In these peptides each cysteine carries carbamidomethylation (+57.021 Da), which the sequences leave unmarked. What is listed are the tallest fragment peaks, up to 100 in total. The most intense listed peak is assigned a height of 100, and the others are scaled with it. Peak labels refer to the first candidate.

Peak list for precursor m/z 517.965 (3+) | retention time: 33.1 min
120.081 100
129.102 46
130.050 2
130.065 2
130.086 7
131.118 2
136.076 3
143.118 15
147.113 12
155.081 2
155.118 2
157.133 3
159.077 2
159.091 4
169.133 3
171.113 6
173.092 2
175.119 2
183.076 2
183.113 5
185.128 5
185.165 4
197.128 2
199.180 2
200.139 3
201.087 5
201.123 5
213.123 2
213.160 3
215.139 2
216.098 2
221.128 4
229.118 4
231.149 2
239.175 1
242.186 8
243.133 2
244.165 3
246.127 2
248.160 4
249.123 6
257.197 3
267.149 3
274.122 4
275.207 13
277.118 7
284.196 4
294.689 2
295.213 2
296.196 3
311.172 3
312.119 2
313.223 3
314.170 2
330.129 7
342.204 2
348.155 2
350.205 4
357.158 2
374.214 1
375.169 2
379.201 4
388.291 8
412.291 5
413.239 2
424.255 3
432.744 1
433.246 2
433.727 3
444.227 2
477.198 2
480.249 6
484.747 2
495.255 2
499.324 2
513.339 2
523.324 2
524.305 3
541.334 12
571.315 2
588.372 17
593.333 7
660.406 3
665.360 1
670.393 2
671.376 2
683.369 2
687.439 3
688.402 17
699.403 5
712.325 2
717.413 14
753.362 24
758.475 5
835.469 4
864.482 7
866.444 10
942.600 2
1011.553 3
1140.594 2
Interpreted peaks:
120.081  immonium F
129.102  y1-H2O
130.086  y1-NH3
147.113  y1
157.133  internal-AL-CO
173.092  internal-EA-CO
183.076  internal-EA-H2O
183.113  b2-NH3
185.128  internal-AL
185.165  internal-LV-CO
200.139  b2
201.087  internal-EA
201.123  internal-VE-CO
213.160  internal-LV
215.139  internal-EI-CO
229.118  internal-VE
242.186  internal-IK
243.133  internal-EI
249.123  internal-EF-CO
257.197  y2-H2O
275.207  y2
277.118  internal-EF
284.196  internal-ALV
294.689  y5 2+
295.213  b3-H2O
296.196  b3-NH3
312.119  internal-EAE-H2O
313.223  b3
314.170  internal-AEI
330.129  internal-EAE
342.204  internal-LVE
348.155  internal-FEA
350.205  y6-H2O 2+
388.291  y3
412.291  b4
413.239  internal-ALVE
432.744  y7 2+
477.198  internal-FEAE
499.324  y4-H2O
513.339  a5
523.324  b5-H2O
524.305  b5-NH3
541.334  b5
588.372  y5
660.406  a6
670.393  b6-H2O
671.376  b6-NH3
688.402  b6
699.403  y6-H2O
717.413  y6
835.469  b7
864.482  y7
1011.553  y8
1140.594  y9
Proposed peptide: KALVEFFEAEIKK
Certainty: 99%
Modified residues: none; Theoretical neutral mass: 1550.8708 Da; Bonds covered: 10 of 12; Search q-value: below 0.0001; Protein's organism: Aliivibrio salmonicida; Observed mass: 1550.873 Da; Order not fixed by the main ion series: K1-A2, A9-E10

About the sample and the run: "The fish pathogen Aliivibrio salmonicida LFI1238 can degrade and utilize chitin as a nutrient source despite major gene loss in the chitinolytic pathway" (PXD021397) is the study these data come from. Taxonomy: Aliivibrio salmonicida LFI1238. Conditions of this sample: strain: LFI1238; medium: minimal medium with 1% beta-chitin as sole carbon source; time: mid-exponential phase. Proteins were digested with trypsin. MS2 spectra: HCD, acquired on Q Exactive.